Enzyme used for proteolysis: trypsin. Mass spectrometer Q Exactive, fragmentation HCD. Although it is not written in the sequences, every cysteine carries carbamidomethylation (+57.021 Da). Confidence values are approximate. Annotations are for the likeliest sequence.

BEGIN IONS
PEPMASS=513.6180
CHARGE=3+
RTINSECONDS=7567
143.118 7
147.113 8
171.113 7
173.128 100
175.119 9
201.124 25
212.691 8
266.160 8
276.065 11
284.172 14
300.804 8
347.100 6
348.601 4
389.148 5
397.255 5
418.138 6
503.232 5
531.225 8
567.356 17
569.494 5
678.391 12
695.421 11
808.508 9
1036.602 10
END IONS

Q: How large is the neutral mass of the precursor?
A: 1537.832 Da, from (m/z − 1.00728) × 3.

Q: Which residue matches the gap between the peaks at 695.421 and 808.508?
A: The residue mass of leucine or isoleucine (L/I) is 113.084, which matches the gap of 113.087.

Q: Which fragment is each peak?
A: internal-VA-CO at 143.118, y(1) at 147.113, internal-VA at 171.113, a(2) at 173.128, b(2) at 201.124, y(2)-H2O at 266.160, internal-CD at 276.065, y(2) at 284.172, internal-ACD at 347.100, internal-CDL at 389.148, y(3) at 397.255, internal-AACD at 418.138, b(5) at 503.232, y(5) at 567.356, y(6)-NH3 at 678.391, y(6) at 695.421, y(7) at 808.508, y(9) at 1036.602

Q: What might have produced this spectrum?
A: TVAACDLLQGLLHK
Confidence: near certain

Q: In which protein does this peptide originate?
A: Serine/threonine-protein kinase Sgk2 (Sgk2, Q8R4U9), residues 258 to 271.

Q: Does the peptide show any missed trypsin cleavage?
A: None.

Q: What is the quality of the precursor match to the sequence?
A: Taking 513.6168 as the calculated m/z, the error equals +2.3 ppm.